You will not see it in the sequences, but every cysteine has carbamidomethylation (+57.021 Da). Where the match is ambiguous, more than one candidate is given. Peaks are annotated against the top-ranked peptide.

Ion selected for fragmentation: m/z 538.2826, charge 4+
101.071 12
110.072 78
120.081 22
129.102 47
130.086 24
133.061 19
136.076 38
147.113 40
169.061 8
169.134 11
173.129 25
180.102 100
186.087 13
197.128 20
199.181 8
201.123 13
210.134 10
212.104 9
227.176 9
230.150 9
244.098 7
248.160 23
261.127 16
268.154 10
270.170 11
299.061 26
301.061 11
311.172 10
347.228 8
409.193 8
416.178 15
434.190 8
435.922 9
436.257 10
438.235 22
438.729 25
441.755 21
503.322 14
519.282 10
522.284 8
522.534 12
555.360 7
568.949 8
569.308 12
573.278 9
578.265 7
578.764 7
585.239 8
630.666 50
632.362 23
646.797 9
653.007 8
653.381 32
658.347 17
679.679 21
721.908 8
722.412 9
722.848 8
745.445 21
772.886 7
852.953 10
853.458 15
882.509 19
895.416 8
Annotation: immonium Q (101.071), immonium H (110.072), immonium F (120.081), y1-H2O (129.102), y1-NH3 (130.086), y1 (147.113), int(VT-CO) (173.129), int(GQ) (186.087), b2-CH4SO (197.128), int(VT) (201.123), int(PN) (212.104), y2-H2O (230.150), y2 (248.160), b2 (261.127), int(PNV) (311.172), y3 (347.228), y12^3 (435.922), y12^3 isotope (436.257), y8^2 (441.755), y5 (503.322), p-CH4SO^4 (522.284), p-CH4SO^4 isotope (522.534), b15^3 (568.949), b10^2 (578.265), b10^2 isotope (578.764), y17^3 (630.666), y6 (632.362), y12^2 (653.381), y18^3 (679.679), y13^2 (721.908), y13^2 isotope (722.412), y7 (745.445), y15^2 (852.953), y15^2 isotope (853.458), y8 (882.509)
Best hit: IM[Oxidation]GQFDHPNVIHLEGVVTK
Confidence: 0.99
Alternatives: -
Modifications: oxidation on M2; Elemental formula: C96H152N26O28S; Mass error: +1.1 ppm; Explained intensity: 60%; Source protein: Ephrin type-B receptor 2 (EPHB2, P29323); Protein's organism: Homo sapiens; Residues whose order the peaks leave open: G3-Q4, F5-D6, P8-V10

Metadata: The sample under study is from Homo sapiens. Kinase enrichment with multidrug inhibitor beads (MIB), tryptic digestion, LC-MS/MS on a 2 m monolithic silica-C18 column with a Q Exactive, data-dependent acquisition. Experimental condition: extract: multidrug inhibitor bead kinase enrichment; method: 2 m monolithic silica-C18 column, Q Exactive. Fragmentation used: HCD.